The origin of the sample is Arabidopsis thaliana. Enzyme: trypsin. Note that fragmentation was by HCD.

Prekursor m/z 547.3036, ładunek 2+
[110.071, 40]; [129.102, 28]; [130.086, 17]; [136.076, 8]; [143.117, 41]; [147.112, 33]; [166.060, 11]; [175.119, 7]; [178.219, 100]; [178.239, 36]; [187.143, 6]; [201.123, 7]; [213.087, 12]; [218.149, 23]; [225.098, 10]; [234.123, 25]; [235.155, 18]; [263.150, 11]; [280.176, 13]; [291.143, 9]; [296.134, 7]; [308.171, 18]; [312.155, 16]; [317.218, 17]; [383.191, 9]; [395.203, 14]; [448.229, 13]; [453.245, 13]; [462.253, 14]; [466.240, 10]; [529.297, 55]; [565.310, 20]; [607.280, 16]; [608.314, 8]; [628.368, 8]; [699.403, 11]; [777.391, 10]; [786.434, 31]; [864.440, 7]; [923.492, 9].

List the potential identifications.
[+57.0215]-LHSAVPDVAK (probable, 90%)

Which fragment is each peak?
110.071 immonium H, 129.102 y1-H2O, 130.086 y1-NH3, 143.117 a1, 147.112 y1, 201.123 y2-NH3, 213.087 int(PD), 218.149 y2, 225.098 int(HS), 280.176 a2, 296.134 int(HSA), 308.171 b2, 312.155 int(VPD), 317.218 y3, 383.191 int(AVPD), 395.203 b3, 448.229 b4-H2O, 453.245 y9-H2O++, 462.253 y9++, 466.240 b4, 529.297 y5, 565.310 b5, 628.368 y6, 699.403 y7, 777.391 b7, 786.434 y8, 923.492 y9

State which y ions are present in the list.
y1, y2, y3, y5, y6, y7, y8 and y9.